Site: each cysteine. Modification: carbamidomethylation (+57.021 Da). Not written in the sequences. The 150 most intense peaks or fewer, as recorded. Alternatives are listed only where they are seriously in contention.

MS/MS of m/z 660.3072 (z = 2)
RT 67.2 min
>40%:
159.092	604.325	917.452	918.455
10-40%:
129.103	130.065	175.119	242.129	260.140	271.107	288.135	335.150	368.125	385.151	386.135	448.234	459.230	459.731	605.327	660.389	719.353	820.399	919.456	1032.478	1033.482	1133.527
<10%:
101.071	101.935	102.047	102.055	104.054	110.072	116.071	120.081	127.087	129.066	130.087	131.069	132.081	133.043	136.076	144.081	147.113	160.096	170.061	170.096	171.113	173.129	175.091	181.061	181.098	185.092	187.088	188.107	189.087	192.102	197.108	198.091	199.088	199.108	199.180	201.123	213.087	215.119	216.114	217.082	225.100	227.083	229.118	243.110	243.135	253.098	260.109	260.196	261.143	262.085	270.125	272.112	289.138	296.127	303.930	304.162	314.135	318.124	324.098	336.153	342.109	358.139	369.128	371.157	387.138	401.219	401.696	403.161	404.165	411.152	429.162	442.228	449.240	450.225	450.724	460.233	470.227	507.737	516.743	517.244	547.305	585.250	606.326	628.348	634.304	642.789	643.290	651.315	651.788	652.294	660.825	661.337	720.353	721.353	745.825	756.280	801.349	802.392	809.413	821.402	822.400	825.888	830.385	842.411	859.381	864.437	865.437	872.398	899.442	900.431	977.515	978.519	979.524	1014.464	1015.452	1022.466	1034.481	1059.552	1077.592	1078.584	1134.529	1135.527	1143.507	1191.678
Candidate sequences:
1. WTDPTDGVICR: 99%
PTMs: only the fixed ones
Chemical formula: C56H86N16O19S
Error: +1.7 ppm
Bonds covered: 10 of 10
Source protein: Sushi domain-containing protein 2 (Susd2, Q9DBX3)
Protein positions: 83-93
Species: Mus musculus
Precursor neutral mass: 1318.600 Da
Fragment annotation: 175.12 y1, 335.15 y2, 448.23 y3, 547.31 y4, 604.33 y5, 719.35 y6, 820.40 y7, 917.45 y8, 459.23 y8++, 1032.48 y9, 516.74 y9++, 1133.53 y10, 288.14 b2, 403.16 b3, 318.12 y2-NH3, 802.39 y7-H2O, 401.70 y7-H2O++, 899.44 y8-H2O, 900.43 y8-NH3, 450.23 y8-H2O++, 1014.46 y9-H2O, 1015.45 y9-NH3, 507.74 y9-H2O++, 270.13 b2-H2O, 385.15 b3-H2O, 260.14 a2, 651.79 parent-NH3++, 171.11 int(PT-CO), 181.10 int(PT-H2O), 185.09 int(DP-CO), 189.09 int(TD-CO), 199.11 int(PT), 213.09 int(DP), 217.08 int(TD), 296.13 int(TDP-H2O), 314.14 int(TDP), 371.16 int(PTDG), 429.16 int(DPTD), 470.23 int(PTDGV), 133.04 immonium C(cam), 159.09 immonium W, 160.10 immonium W 13C, 261.14 a2 13C, 289.14 b2 13C, 336.15 y2 13C, 404.17 b3 13C, 449.24 y3 13C, 450.72 y8-H2O++ 13C, 459.73 y8++ 13C, 460.23 y8++ 13C2, 517.24 y9++ 13C, 605.33 y5 13C, 606.33 y5 13C2, 652.29 parent-NH3++ 13C, 720.35 y6 13C, 721.35 y6 13C2, 821.40 y7 13C, 822.40 y7 13C2, 918.46 y8 13C, 919.46 y8 13C2, 1033.48 y9 13C, 1034.48 y9 13C2, 1134.53 y10 13C, 1135.53 y10 13C2

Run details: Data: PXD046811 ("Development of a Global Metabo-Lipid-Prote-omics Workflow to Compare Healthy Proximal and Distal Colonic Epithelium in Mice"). Sampled organism(s): Mus musculus. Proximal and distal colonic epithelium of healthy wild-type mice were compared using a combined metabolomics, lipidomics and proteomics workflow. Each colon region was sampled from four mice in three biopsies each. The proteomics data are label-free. Conditions of this sample: genotype: wild type; health: healthy. Enzyme: trypsin. Instrument and fragmentation method: Q Exactive HF-X, HCD.